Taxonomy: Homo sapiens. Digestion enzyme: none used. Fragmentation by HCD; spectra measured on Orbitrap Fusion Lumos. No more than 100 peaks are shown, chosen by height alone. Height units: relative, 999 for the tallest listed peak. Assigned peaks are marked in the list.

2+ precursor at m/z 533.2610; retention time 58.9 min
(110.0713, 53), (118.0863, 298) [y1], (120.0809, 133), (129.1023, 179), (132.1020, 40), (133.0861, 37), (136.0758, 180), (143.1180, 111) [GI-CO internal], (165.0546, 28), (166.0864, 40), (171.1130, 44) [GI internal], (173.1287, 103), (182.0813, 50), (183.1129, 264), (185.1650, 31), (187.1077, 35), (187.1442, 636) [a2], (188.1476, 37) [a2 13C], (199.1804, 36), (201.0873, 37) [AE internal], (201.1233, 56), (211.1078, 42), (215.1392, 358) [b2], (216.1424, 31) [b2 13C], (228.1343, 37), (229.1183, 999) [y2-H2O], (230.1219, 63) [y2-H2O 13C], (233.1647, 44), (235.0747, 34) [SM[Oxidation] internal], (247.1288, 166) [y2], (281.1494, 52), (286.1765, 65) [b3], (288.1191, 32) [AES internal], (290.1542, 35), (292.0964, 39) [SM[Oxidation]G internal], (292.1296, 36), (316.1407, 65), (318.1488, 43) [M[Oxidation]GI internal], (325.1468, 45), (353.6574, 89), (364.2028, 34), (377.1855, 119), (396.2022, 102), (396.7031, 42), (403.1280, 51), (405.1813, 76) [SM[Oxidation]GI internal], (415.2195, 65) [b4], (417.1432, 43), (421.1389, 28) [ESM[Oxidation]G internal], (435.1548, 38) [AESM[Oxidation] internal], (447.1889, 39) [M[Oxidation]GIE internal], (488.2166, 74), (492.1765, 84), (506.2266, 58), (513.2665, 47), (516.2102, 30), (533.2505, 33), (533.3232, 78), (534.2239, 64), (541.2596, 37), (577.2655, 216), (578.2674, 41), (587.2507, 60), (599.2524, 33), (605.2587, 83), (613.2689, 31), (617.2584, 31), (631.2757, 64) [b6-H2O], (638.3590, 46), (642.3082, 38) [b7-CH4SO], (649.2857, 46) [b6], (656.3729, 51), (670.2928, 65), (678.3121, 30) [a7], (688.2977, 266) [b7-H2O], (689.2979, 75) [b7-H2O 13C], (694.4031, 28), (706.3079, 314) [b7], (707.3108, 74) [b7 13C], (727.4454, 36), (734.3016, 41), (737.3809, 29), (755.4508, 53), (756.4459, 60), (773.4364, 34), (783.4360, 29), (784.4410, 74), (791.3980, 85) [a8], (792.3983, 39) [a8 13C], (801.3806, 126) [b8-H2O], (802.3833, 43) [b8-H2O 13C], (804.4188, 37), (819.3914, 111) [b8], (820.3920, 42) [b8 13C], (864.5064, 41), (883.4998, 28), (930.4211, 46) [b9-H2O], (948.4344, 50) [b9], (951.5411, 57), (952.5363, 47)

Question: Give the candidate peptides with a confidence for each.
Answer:
1) TLAESM[Oxidation]GIEV, 99%

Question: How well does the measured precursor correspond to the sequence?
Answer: The m/z should be 533.2603 in theory, so the error is +1.4 ppm.

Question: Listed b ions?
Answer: b2, b3, b4, b6, b7, b8 and b9.